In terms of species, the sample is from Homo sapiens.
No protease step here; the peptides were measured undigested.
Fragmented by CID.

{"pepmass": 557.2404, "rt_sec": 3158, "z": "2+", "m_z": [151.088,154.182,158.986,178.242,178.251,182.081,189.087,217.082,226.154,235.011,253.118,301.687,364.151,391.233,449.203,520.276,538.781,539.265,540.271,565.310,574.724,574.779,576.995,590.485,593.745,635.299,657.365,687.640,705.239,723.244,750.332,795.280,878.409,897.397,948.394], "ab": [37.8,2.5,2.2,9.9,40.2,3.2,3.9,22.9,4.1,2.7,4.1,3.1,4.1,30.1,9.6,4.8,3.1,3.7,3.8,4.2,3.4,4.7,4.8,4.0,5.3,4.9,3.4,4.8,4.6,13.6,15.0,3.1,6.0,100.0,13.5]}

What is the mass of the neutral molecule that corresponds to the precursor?
Mass (neutral) 1112.466 Da, computed as (m/z − 1.00728) × 2.

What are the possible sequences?
1) SEFDDEPKF: confident, 99%

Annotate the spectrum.
189.087 is a2, 217.082 is b2, 226.154 is PK internal, 364.151 is b3, 391.233 is y3, 449.203 is y7++, 520.276 is y4, 635.299 is y5, 705.239 is b6-H2O, 723.244 is b6, 750.332 is y6, 897.397 is y7, 948.394 is b8

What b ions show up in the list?
b2, b3, b6 and b8.